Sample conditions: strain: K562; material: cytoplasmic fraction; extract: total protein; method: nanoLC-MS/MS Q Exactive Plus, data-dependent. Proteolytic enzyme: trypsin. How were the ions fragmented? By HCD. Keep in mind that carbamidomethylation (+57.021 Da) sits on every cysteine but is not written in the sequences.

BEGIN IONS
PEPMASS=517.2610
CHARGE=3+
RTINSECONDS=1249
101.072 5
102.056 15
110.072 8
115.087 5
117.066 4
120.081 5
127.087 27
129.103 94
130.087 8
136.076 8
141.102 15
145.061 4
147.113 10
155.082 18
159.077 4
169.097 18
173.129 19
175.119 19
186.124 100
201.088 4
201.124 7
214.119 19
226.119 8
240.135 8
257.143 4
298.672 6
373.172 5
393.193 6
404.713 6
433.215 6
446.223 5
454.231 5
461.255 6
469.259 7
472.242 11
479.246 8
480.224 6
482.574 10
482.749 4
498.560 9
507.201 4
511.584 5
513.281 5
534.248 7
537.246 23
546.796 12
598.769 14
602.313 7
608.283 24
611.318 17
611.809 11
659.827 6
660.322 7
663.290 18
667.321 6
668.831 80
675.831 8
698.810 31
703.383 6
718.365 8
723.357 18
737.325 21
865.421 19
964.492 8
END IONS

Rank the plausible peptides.
NVDEKVKEAGSSMR
Posterior probability: 0.99
Runners-up: n/a

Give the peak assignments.
y1 175.119
y3 393.193
y4 480.224
y5 537.246
y6 608.283
y7 737.325
y8 865.421
y8++ 433.215
y9 964.492
y9++ 482.749
y10++ 546.796
y11++ 611.318
y12++ 668.831
y12+++ 446.223
y13++ 718.365
y13+++ 479.246
b2 214.119
y11-H2O++ 602.313
y12-H2O++ 659.827
y12-NH3++ 660.322
a2 186.124
precursor-NH3+++ 511.584
int(GS-CO) 117.066
int(GS) 145.061
int(EA) 201.088
int(DEK) 373.172
int(VDEK) 472.242
imm(E) 102.056